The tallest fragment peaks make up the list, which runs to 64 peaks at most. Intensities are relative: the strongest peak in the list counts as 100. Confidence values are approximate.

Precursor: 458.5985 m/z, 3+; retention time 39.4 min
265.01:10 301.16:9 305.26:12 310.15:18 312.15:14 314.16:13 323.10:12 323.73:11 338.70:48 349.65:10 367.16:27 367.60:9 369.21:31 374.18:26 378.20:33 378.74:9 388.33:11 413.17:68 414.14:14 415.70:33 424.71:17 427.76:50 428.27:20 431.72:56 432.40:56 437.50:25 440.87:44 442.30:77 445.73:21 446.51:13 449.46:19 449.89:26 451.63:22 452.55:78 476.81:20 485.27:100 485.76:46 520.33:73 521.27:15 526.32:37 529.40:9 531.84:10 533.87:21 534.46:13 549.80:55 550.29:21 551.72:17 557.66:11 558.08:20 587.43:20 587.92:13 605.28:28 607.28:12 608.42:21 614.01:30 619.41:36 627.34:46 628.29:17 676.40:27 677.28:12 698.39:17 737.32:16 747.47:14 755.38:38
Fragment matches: 312.15 is y(2); 314.16 is y(5)^2+; 349.65 is y(6)^2+; 374.18 is b(5)^2+; 378.20 is y(7)^2+; 413.17 is y(3); 414.14 is y(3) iso1; 415.70 is b(6)-H2O^2+; 424.71 is b(6)^2+; 427.76 is y(8)^2+; 452.55 is prec-H2O^3+; 520.33 is b(2); 521.27 is b(2) iso1; 526.32 is y(4); 531.84 is b(8)^2+; 619.41 is b(3); 627.34 is y(5); 628.29 is y(5) iso1; 676.40 is b(4); 677.28 is b(4) iso1; 698.39 is y(6); 747.47 is b(5); 755.38 is y(7)
Ranked matches:
- [+304.2071]-SQVGATITHR, very high, 99%
Chemical formula: C52[13C]7H101N17[15N]2O18 | Bond coverage: 7 of 9

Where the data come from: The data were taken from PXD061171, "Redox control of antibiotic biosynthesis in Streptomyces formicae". The sample under study is from Streptomyces formicae. Conditions of this sample: material: whole-cell biomass; medium: SFM agar; time: 5 days growth. Protein digestion was performed with trypsin. Instrument: Orbitrap Eclipse (fragmentation by CID). Low-resolution MS/MS; allow 0.5 m/z on fragment masses.